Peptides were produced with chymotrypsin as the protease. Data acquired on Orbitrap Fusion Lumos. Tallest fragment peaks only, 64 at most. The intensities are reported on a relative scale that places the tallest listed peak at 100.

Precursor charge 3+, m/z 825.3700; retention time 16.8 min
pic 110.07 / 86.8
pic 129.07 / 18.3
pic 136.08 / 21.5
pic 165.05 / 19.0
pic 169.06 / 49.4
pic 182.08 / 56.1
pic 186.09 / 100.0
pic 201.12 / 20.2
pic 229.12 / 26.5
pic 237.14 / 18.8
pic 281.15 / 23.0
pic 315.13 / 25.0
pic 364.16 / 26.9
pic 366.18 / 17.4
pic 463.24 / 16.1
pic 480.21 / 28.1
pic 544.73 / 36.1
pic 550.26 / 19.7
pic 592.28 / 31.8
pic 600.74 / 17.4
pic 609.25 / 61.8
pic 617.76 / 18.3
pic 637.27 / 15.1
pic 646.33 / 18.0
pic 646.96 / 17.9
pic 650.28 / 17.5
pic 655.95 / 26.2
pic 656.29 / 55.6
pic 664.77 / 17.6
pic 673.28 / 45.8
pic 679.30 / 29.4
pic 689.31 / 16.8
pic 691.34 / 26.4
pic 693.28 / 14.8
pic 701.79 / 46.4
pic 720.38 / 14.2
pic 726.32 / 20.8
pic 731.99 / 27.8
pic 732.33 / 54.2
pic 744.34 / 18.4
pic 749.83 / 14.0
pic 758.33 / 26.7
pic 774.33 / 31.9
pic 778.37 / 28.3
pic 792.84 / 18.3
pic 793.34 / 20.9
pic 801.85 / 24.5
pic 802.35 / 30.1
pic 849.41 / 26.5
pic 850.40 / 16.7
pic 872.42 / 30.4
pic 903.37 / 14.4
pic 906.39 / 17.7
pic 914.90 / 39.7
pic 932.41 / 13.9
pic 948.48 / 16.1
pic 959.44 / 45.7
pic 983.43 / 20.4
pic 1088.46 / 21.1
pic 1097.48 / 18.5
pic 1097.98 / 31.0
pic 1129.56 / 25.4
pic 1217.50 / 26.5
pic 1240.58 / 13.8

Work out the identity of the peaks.
110.07 is Imm-H | 136.08 is Imm-Y | 169.06 is b2-NH3+ | 182.08 is y1+ | 186.09 is b2+ | 201.12 is int LS | 229.12 is int VE | 237.14 is int HV | 281.15 is y2+ | 315.13 is b3+ | 364.16 is int PEH | 366.18 is int EHV | 480.21 is b9++ | 544.73 is b10++ | 592.28 is int PEHVE | 600.74 is b11-NH3++ | 609.25 is b11++ | 637.27 is b6+ | 646.33 is y5+ | 664.77 is b12-NH3++ | 673.28 is b12++ | 691.34 is int PEHVEV | 693.28 is b13-NH3++ | 701.79 is b13++ | 758.33 is b14++ | 774.33 is b7+ | 792.84 is b15-H2O++ | 793.34 is b15-NH3++ | 801.85 is b15++ | 802.35 is b15++ isotope | 872.42 is y7+ | 906.39 is b17-NH3++ | 914.90 is b17++ | 983.43 is b18++ | 1088.46 is b10+ | 1097.48 is b20++ | 1097.98 is b20++ isotope | 1129.56 is y10+ | 1217.50 is b11+ | 1240.58 is y11-NH3+

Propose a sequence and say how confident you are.
GQEQGHHGQEEQGLSPEHVEVY [99%]

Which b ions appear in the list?
b2, b3, b6, b7, b9, b10, b11, b12, b13, b14, b15, b17, b18 and b20.

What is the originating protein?
Protamine-2 (PRM2, P04554), residues 23 to 44.

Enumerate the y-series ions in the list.
y1, y2, y5, y7 and y10.

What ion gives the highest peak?
Ion b2+ is the peak at m/z 186.09: the first 2 residues (GQ), charge 1+.